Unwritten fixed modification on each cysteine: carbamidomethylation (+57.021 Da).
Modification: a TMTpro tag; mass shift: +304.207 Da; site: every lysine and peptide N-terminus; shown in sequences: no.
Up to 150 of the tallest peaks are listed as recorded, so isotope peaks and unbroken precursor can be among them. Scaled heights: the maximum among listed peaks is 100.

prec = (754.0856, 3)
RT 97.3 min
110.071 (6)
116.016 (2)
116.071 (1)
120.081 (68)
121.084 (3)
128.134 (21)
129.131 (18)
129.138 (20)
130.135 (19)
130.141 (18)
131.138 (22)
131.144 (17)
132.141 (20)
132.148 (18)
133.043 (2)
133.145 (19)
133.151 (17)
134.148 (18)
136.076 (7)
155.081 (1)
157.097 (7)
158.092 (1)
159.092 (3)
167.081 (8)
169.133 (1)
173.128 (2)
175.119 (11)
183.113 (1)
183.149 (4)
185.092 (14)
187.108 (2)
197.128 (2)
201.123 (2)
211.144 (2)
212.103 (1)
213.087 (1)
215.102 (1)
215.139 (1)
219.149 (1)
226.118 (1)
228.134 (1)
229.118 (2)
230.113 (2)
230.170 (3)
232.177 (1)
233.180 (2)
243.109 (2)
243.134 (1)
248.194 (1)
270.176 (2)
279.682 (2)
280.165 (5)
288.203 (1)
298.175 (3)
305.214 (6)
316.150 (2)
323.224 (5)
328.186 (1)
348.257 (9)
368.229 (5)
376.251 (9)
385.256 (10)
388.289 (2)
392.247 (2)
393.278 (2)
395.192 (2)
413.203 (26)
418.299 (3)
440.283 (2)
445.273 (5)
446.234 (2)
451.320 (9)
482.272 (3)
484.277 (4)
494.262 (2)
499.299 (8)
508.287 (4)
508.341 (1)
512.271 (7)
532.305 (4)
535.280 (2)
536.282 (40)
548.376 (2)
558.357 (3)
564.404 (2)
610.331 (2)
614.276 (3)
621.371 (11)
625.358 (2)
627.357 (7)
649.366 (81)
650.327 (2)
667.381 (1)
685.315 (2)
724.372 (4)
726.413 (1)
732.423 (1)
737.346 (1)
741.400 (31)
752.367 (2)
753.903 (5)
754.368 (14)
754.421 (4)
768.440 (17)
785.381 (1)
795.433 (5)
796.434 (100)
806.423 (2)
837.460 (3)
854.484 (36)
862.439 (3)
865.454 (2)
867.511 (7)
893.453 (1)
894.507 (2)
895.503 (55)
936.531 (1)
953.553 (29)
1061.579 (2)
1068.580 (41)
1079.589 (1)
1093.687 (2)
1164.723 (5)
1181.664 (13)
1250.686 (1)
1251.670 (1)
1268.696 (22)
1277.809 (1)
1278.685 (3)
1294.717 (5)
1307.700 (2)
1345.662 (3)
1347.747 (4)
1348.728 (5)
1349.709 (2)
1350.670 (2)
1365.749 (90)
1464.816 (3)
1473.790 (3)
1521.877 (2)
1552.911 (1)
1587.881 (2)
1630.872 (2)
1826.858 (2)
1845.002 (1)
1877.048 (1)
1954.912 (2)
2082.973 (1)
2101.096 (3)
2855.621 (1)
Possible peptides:
- ACLFVPSIDVLNQNPLR - near certain, 99%
Bonds covered: 16 of 16
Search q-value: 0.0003
Source protein: Exostosin glycosyltransferase 2 (Ext2, A0A0G2KAH7)
Location: 223-239
Protein's organism: Rattus norvegicus
Neutral mass: 2259.235 Da
Stretches of unproven order: none
Explained peaks: 120.081 immonium F, 121.084 immonium F isotope, 128.134 reporter, 129.131 reporter, 129.138 reporter, 130.135 reporter, 130.141 reporter, 131.138 reporter, 131.144 reporter, 132.141 reporter, 132.148 reporter, 133.043 immonium C(cam), 133.145 reporter, 133.151 reporter, 134.148 reporter, 157.097 internal PS-CO, 158.092 y1-NH3, 167.081 internal PS-H2O, 169.133 internal VP-CO, 173.128 internal SI-CO, 175.119 y1, 183.113 internal SI-H2O, 183.149 internal PL-CO, 185.092 internal PS, 187.108 internal DV-CO, 197.128 internal VP, 201.123 internal SI, 211.144 internal PL, 212.103 internal NP, 215.102 internal DV, 228.134 internal LN, 229.118 internal ID, 243.109 internal NQ, 280.165 internal PSI-H2O, 288.203 y2, 298.175 internal PSI, 305.214 cleaved tag, 316.150 internal SID, 328.186 internal IDV, 348.257 a1, 368.229 y3-NH3, 376.251 b1, 385.256 y3, 413.203 internal PSID, 482.272 y4-NH3, 499.299 y4, 508.287 a2, 512.271 internal PSIDV, 536.282 b2, 610.331 y5-NH3, 621.371 a3, 625.358 internal PSIDVL, 627.357 y5, 649.366 b3, 724.372 y6-NH3, 741.400 y6, 768.440 a4, 796.434 b4, 837.460 y7-NH3, 854.484 y7, 867.511 a5, 895.503 b5, 936.531 y8-NH3, 953.553 y8, 1061.579 b7-H2O, 1068.580 y9, 1079.589 b7, 1181.664 y10, 1250.686 y11-H2O, 1251.670 y11-NH3, 1268.696 y11, 1307.700 b9, 1347.747 y12-H2O, 1348.728 y12-NH3, 1365.749 y12, 1464.816 y13

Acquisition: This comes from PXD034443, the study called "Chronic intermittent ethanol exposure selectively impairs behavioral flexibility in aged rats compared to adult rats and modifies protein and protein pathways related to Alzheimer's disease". Species: Rattus norvegicus. Conditions of this sample: material: hippocampus; time: aged (70 weeks old at start); tmt mix: ethanol gavage and water gavage rats; fraction: 18. The protease used was trypsin. Run on Q Exactive HF.